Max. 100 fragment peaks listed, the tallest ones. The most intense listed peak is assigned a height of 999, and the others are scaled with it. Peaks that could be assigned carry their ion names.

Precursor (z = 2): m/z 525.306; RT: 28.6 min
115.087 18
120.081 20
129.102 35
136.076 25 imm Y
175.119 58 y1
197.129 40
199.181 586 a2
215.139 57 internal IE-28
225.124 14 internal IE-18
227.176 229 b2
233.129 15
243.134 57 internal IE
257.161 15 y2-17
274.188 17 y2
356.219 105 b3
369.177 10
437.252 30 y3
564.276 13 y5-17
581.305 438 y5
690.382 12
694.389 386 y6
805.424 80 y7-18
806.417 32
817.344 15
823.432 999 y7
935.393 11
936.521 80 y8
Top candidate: LIEIGSYVR (99%)
Mods: none; Molecular formula: C48H80N12O14; Theoretical neutral mass: 1048.5917 Da; Explained intensity: 94%; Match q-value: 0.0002; Protein: Conserved archaeal protein (MMP0001, Q6M1B5); Residues: 9-17; Protein's organism: Methanococcus maripaludis; Neutral mass: 1048.597 Da; Order taken from the database: G5-S6

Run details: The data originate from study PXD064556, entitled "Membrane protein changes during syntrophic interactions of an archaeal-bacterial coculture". Species listed for the study: Nitratidesulfovibrio vulgaris str. Hildenborough and Methanococcus maripaludis S2. Sample details: treatment: monoculture; material: whole cells; medium: CCMA medium, anaerobic, 37 °C; time: stationary phase. Peptides were produced with trypsin as the protease. Instrument: Orbitrap Exploris 480 (fragmentation by HCD).